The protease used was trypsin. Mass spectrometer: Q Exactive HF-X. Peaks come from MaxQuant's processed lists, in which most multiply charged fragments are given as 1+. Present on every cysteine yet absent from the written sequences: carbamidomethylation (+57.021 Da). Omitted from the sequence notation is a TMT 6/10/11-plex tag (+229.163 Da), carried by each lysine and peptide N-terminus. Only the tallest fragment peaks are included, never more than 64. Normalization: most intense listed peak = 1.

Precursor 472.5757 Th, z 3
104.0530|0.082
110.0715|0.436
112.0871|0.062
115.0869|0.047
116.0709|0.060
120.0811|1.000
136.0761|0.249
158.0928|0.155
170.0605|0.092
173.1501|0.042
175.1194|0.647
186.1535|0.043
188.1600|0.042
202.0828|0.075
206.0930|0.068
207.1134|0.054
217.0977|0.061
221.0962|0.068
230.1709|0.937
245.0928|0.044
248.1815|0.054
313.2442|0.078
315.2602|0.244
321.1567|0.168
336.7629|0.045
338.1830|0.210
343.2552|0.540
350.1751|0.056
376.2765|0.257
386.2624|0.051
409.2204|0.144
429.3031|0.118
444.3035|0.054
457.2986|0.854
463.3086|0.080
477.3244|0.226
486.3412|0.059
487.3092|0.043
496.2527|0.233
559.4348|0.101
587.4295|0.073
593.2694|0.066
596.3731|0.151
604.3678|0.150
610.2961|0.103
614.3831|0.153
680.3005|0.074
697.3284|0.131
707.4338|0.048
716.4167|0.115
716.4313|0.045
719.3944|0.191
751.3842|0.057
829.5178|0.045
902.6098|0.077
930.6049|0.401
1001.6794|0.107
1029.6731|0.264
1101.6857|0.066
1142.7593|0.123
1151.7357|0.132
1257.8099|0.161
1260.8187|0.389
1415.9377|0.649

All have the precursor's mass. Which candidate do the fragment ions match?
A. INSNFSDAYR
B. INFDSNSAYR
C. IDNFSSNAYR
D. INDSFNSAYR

Option B. b and y ions matched to peaks: 5 for A, 10 for B, 7 for C and 7 for D.

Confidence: 99%
Annotated peaks: 120.08 imm(F); 230.17 whole tag; 457.30 b2; 175.12 y1; 343.26 b1; 136.08 imm(Y); 315.26 a1; 496.25 y4; 338.18 y2; 719.39 b4; 321.16 y2-NH3; 158.09 y1-NH3; 604.37 b3; 409.22 y3; 697.33 y6; 429.30 a2; 610.30 y5; 202.08 internal SN; 680.30 y6-NH3; 593.27 y5-NH3; 112.09 imm(R-NH3)